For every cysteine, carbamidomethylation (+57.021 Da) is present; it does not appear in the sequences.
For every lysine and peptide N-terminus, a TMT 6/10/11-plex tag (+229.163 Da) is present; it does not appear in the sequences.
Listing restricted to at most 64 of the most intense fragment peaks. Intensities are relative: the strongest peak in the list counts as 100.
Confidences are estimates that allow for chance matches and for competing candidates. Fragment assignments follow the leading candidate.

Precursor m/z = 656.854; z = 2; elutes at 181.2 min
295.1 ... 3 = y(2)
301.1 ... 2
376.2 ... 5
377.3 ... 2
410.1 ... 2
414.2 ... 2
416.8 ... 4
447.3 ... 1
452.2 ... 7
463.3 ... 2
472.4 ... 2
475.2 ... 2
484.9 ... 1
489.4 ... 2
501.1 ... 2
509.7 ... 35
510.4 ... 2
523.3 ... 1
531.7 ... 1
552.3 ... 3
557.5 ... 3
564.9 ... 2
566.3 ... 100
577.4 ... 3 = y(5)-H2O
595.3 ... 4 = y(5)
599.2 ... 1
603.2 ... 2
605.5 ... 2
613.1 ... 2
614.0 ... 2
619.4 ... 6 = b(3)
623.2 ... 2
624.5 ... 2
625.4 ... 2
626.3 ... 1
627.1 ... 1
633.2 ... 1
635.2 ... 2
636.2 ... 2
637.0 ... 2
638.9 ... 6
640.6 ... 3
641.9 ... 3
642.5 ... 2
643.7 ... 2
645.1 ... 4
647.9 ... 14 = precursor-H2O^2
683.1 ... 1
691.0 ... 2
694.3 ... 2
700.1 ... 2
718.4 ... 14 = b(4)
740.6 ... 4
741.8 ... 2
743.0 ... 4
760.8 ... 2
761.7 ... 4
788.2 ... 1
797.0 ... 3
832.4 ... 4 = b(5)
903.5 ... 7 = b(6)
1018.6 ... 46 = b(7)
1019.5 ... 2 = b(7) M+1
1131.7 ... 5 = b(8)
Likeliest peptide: ELFVNADLY, probability 0.99
PTMs: only the fixed ones
Theoretical neutral mass: 1311.6914 Da
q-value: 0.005
Taxon: Homo sapiens
Termini: one end was not made by the enzyme

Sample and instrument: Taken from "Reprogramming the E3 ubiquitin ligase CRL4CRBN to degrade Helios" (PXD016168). The sample was sourced from Homo sapiens. Conditions of this sample: run type: fraction series; strain: Jurkat; material: cells; health: T-cell acute lymphoblastic leukemia cell line; time: 4 hours; tmt channels: vehicle (DMSO) x3, ALV1 1 µM, ALV2 1 µM; fraction: 2. Proteins were cut into peptides with trypsin. Recorded with CID fragmentation (instrument: Orbitrap Fusion Lumos). MS2 resolution: low (0.5 m/z tolerance).